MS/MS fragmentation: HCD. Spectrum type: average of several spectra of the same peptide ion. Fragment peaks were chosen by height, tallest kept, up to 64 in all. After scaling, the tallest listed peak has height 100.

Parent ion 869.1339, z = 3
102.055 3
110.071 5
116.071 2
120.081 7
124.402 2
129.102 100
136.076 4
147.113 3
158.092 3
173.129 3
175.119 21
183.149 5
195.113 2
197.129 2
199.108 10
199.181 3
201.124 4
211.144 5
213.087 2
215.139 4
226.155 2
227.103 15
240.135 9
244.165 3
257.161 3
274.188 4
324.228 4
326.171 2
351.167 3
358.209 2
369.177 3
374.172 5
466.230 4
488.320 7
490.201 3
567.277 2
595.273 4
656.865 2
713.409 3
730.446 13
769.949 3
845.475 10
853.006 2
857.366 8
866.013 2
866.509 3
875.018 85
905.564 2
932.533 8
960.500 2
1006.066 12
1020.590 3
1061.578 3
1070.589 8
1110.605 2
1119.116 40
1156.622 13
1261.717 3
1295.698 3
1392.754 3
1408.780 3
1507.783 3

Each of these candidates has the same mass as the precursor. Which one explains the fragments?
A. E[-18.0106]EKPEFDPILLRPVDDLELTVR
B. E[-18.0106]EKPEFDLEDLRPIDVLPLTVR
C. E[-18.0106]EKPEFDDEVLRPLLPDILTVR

A = E[-18.0106]EKPEFDPILLRPVDDLELTVR.

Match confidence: 0.99
Labelled peaks: 102.055 [E immonium]; 120.081 [F immonium]; 158.092 [y1-NH3]; 173.129 [int. TV-CO]; 175.119 [y1]; 183.149 [int. PI-CO]; 197.129 [int. PV]; 199.108 [int. PE-CO]; 201.124 [int. TV]; 211.144 [int. PI]; 213.087 [a2]; 215.139 [int. LT]; 226.155 [int. KP]; 227.103 [int. PE]; 257.161 [y2-NH3]; 274.188 [y2]; 324.228 [int. PIL]; 326.171 [int. DPI]; 351.167 [b3-H2O]; 358.209 [y3-NH3]; 369.177 [b3]; 374.172 [int. PEF]; 466.230 [b4]; 488.320 [y4]; 567.277 [a5]; 595.273 [b5]; 656.865 [y11^2+]; 713.409 [y12^2+]; 730.446 [y6]; 769.949 [y13^2+]; 845.475 [y7]; 857.366 [b7]; 866.013 [y15-H2O^2+]; 866.509 [y15-NH3^2+]; 875.018 [y15^2+]; 932.533 [y16^2+]; 960.500 [y8]; 1006.066 [y17^2+]; 1061.578 [y18-H2O^2+]; 1070.589 [y18^2+]; 1110.605 [y19-NH3^2+]; 1119.116 [y19^2+]; 1156.622 [y10]; 1295.698 [y11-NH3]; 1408.780 [y12-NH3]